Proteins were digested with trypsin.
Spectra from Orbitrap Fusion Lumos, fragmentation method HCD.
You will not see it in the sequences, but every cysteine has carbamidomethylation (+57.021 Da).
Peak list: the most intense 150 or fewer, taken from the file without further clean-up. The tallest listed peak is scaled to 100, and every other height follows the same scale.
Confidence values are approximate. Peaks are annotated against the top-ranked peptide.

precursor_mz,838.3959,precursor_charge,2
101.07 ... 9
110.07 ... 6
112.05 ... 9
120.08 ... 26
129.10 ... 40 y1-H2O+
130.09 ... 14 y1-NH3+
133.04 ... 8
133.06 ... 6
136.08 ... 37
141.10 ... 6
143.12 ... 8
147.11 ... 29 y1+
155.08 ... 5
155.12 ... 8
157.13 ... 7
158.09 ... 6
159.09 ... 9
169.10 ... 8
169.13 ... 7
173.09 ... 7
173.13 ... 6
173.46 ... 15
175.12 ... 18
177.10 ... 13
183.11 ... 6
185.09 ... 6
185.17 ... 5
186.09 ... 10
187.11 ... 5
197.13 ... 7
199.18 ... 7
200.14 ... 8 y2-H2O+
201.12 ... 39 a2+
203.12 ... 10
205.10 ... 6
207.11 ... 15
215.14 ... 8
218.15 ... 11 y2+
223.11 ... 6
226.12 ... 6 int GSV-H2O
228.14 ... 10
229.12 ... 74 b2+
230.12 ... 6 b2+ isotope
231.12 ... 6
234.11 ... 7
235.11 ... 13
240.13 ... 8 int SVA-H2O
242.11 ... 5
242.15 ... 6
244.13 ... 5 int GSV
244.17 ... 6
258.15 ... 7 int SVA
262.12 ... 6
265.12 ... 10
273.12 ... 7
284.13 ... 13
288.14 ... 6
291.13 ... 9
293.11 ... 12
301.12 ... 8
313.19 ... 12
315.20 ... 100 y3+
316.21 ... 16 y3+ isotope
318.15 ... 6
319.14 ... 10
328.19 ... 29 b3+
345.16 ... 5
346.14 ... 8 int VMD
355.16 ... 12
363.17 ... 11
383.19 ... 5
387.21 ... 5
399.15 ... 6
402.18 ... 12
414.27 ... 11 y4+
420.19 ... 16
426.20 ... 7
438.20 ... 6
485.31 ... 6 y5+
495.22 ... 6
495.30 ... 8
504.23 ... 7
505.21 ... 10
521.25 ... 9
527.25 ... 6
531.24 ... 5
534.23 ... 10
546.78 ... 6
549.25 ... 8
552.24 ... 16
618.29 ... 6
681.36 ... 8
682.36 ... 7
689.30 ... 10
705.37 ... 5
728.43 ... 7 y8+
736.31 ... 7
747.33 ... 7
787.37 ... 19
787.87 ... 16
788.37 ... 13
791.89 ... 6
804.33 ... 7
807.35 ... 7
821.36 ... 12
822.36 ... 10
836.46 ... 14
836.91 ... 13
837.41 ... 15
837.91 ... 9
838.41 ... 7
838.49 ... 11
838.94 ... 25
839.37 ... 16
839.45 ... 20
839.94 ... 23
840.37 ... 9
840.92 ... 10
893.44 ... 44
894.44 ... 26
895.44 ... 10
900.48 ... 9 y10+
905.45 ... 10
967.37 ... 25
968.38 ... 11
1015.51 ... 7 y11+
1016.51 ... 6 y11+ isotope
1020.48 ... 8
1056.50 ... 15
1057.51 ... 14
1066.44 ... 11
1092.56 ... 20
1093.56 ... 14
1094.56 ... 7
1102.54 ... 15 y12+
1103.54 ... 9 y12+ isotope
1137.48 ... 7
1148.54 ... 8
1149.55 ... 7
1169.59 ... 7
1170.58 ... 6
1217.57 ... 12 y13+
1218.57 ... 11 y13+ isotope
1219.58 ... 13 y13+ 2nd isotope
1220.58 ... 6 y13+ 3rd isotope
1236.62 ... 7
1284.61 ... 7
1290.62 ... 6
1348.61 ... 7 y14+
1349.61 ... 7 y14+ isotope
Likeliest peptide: VEVMDSDGDGSVAVPAK 99%
PTMs: none; Theoretical neutral mass: 1674.7771 Da; Explained intensity: 30%; Cleavages seen: 12 of 16; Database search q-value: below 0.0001; Stretches of unproven order: V1-E2, G8-D9, G10-V12
Apparently also in the isolation window: GFNADLYPDGEKGYK, 2+, precursor 837.39. Ions: b2+ 205.10; b3+ 319.14; y4+ 495.30; b5+ 505.21; b6+ 618.29; y6+ 681.36; y8+ 893.44; y9+ 1056.50; y10+ 1169.59; y11+ 1284.61